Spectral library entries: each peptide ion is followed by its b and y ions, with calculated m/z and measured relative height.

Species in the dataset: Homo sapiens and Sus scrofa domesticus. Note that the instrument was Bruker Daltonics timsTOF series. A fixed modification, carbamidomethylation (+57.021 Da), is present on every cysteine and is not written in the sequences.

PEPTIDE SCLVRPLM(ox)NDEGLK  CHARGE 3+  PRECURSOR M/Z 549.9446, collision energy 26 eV
- 248.070 ... 82 <b2+>
- 361.154 ... 100 <b3+>
- 446.261 ... 97 <y4+>
- 561.288 ... 71 <y5+>
- 644.340 ... 29 <y11++>
- 700.882 ... 81 <y12++>
- 780.897 ... 84 <y13++>
- 822.366 ... 58 <y7+>
- 826.460 ... 81 <b7+>

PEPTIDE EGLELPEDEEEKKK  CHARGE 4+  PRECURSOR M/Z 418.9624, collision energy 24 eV
- 300.155 ... 53 <b3+>
- 395.719 ... 26 <y6++>
- 403.303 ... 30 <y3+>
- 429.198 ... 55 <b4+>
- 517.754 ... 100 <y8++>
- 532.345 ... 45 <y4+>
- 542.282 ... 96 <b5+>
- 566.280 ... 69 <y9++>
- 661.388 ... 71 <y5+>
- 790.430 ... 42 <y6+>
- 905.457 ... 62 <y7+>
- 1034.500 ... 59 <y8+>

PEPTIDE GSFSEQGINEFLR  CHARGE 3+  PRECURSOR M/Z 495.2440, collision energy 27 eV
- 288.203 ... 66 <y2+>
- 339.682 ... 43 <y5++>
- 396.224 ... 100 <y6++>
- 435.271 ... 72 <y3+>
- 564.314 ... 48 <y4+>
- 636.262 ... 47 <b6+>
- 678.357 ... 88 <y5+>
- 693.284 ... 54 <b7+>
- 791.441 ... 36 <y6+>
- 806.368 ... 16 <b8+>
- 848.462 ... 80 <y7+>
- 976.521 ... 21 <y8+>
- 1105.564 ... 31 <y9+>

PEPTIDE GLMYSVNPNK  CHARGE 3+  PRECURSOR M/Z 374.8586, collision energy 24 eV
- 236.629 ... 98 <y4++>
- 261.156 ... 46 <y2+>
- 358.208 ... 65 <y3+>
- 411.211 ... 30 <y7++>
- 465.217 ... 63 <b4+>
- 472.251 ... 100 <y4+>
- 552.249 ... 60 <b5+>
- 571.320 ... 44 <y5+>
- 651.317 ... 50 <b6+>
- 658.352 ... 34 <y6+>
- 821.415 ... 24 <y7+>

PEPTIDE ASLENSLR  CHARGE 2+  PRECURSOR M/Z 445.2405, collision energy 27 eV
- 375.235 ... 28 <y3+>
- 489.278 ... 47 <y4+>
- 618.321 ... 100 <y5+>
- 731.405 ... 50 <y6+>
- 818.437 ... 3 <y7+>

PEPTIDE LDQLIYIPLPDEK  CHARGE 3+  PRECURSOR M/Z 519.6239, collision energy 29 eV
- 357.177 ... 67 <b3+>
- 391.182 ... 32 <y3+>
- 470.261 ... 56 <b4+>
- 488.235 ... 100 <y4+>
- 583.345 ... 41 <b5+>
- 601.319 ... 34 <y5+>
- 698.372 ... 54 <y6+>
- 746.408 ... 59 <b6+>
- 811.456 ... 43 <y7+>

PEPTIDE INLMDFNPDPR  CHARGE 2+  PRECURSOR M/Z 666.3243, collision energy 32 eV
- 272.172 ... 95 <y2+>
- 341.218 ... 100 <b3+>
- 484.251 ... 73 <y4+>
- 587.286 ... 67 <b5+>
- 598.294 ... 54 <y5+>
- 745.363 ... 100 <y6+>
- 848.397 ... 59 <b7+>
- 860.390 ... 58 <y7+>
- 991.430 ... 80 <y8+>
- 1060.477 ... 54 <b9+>
- 1218.557 ... 29 <y10+>